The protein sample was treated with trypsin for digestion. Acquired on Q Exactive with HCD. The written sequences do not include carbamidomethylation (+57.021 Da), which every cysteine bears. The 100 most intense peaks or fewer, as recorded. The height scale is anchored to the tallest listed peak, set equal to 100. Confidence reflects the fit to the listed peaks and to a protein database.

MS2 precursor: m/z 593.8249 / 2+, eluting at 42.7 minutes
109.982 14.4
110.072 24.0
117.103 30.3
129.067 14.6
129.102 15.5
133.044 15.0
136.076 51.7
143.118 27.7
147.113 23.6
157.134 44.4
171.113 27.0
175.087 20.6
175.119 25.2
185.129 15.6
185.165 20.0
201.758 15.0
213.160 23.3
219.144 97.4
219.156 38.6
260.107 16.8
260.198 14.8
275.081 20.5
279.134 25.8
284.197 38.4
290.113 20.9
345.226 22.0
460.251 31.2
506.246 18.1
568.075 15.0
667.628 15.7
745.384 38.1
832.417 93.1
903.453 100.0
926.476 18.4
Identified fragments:
* 175.119 = y1
* 460.251 = y4
* 745.384 = y7
* 832.417 = y8
* 903.453 = y9
* 171.113 = b2
* 284.197 = b3
* 143.118 = a2
Interpretation: GLIASGVELGDR, near certain
Modifications: none | Calculated monoisotopic mass: 1185.6354 Da | Mass error: -0.1 ppm | Intensity explained: 37% | Backbone bonds with an ion: 6 of 11